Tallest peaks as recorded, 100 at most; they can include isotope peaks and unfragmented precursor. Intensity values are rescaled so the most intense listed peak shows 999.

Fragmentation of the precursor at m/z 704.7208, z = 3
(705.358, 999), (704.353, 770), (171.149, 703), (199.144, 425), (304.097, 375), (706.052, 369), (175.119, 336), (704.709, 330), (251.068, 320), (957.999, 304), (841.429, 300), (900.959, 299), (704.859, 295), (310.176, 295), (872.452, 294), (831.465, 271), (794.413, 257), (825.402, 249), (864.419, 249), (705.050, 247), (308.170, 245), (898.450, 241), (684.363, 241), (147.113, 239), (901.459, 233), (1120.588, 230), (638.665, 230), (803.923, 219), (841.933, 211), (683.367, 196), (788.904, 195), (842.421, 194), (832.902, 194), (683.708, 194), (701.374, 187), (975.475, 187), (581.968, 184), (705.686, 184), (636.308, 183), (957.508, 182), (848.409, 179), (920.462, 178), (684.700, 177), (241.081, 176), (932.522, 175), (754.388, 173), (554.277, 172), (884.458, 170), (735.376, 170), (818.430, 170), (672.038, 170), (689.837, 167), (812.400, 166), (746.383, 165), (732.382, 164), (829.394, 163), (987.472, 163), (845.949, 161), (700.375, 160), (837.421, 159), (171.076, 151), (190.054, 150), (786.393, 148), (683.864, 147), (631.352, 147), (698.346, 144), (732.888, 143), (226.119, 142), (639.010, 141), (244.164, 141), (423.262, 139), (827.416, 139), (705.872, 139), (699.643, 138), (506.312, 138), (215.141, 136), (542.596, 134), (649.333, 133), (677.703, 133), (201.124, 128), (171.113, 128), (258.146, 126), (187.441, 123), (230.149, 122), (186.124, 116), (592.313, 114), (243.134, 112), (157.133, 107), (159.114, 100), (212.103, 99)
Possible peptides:
* VVIGHVDSGKSTTTGHLIYK: 99%
Chemical formula: C94H154N26O29; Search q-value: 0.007; Order not shown by the fragments: D7-K10, S11-T12, T14-H16
Assignments: 147.113 y1 | 171.149 a2 | 199.144 b2 | 308.170 internal-IGH | 310.176 y2 | 423.262 y3 | 506.312 b5 | 683.367 b14-NH3^2 | 683.864 b14-NH3^2 isotope | 684.363 b14-NH3^2 2nd isotope | 754.388 y14^2 | 788.904 b16^2 | 803.923 y15^2 | 831.465 y7 | 872.452 y16^2 | 900.959 y17^2 | 901.459 y17^2 isotope | 932.522 y8 | 957.508 y18^2 | 1120.588 y10

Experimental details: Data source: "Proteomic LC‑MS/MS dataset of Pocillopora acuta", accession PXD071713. The sample derives from Pocillopora acuta. The digestion used trypsin. Fragmentation by HCD; spectra measured on Q Exactive HF.